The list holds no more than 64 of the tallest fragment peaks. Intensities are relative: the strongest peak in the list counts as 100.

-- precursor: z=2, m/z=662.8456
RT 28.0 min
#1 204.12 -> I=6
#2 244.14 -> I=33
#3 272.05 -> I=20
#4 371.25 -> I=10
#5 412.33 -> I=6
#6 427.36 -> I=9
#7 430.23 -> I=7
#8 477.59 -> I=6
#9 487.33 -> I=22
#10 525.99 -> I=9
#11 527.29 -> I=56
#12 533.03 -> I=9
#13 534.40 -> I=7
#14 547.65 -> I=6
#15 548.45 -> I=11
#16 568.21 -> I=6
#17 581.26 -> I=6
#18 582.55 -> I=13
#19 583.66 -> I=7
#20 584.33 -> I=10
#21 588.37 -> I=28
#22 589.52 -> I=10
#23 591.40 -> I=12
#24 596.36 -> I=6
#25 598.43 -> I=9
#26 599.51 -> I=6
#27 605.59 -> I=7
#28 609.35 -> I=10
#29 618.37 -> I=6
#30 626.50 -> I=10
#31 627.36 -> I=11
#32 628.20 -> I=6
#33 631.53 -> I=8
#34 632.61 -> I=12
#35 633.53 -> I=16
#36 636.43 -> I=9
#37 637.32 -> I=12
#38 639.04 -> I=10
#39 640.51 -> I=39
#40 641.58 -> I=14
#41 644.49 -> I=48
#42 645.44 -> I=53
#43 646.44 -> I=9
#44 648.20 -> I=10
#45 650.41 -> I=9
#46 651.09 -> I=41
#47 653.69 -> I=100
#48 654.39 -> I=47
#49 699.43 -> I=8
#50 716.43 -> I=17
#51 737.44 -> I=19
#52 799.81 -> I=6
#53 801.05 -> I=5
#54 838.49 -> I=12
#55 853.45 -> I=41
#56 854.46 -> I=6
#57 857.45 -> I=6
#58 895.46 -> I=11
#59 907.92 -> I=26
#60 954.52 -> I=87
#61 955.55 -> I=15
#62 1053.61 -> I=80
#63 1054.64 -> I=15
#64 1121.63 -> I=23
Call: (cam)-TLVTHQTGPEGK
Certainty: moderate, 80%
Precursor neutral mass: 1323.677 Da
Fragment assignments: 653.69: precursor-18(2+); 954.52: y9; 1053.61: y10; 527.29: y10(2+); 853.45: y8; 244.14: a2; 588.37: y6; 1121.63: b10; 487.33: y5; 737.44: b6; 716.43: y7; 955.55: y9 iso1; 1054.64: y10 iso1; 591.40: b5-18; 838.49: b7; 895.46: b8; 609.35: b5; 589.52: y6 iso1; 371.25: b3; 427.36: y8(2+); 699.43: y7-17; 430.23: y4; 412.33: y4-18; 204.12: y2; 854.46: y8 iso1

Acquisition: The material is from Staphylococcus aureus subsp. aureus str. Newman. Proteolytic enzyme: trypsin. Frag. method: CID. Fragments were measured at unit resolution, so match them within 0.5 m/z.